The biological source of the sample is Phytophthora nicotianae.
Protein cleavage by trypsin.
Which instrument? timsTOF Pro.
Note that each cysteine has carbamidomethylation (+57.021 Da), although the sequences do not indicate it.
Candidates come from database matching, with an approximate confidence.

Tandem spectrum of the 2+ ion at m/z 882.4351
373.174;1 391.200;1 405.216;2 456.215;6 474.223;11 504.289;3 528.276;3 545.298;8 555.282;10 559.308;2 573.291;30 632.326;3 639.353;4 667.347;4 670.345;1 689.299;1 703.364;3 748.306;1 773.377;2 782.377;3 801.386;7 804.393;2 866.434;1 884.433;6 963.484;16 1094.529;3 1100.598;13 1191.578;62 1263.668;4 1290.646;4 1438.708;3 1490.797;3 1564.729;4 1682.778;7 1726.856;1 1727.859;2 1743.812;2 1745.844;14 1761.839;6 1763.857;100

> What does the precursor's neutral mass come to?
1762.856 Da = 2 × (m/z − 1.00728).

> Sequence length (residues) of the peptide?
Peptide length = 16 residues.

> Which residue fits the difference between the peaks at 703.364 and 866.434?
For a gap of 163.070, the match is tyrosine (Y), with residue mass 163.063.

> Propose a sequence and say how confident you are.
VTGTDVPMPYAENLEK
Match confidence: 98%

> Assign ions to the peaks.
m/z 632.33: y(5)
m/z 703.36: y(6)
m/z 866.43: y(7)
m/z 963.48: y(8)
m/z 1094.53: y(9)
m/z 1191.58: y(10)
m/z 1290.65: y(11)
m/z 782.38: y(14) 2+
m/z 474.22: b(5)
m/z 573.29: b(6)
m/z 670.35: b(7)
m/z 801.39: b(8)
m/z 773.38: y(14)-H2O 2+
m/z 456.22: b(5)-H2O
m/z 555.28: b(6)-H2O
m/z 545.30: a(6)
m/z 1763.86: prec
m/z 373.17: internal GTDV
m/z 689.30: internal PMPYAE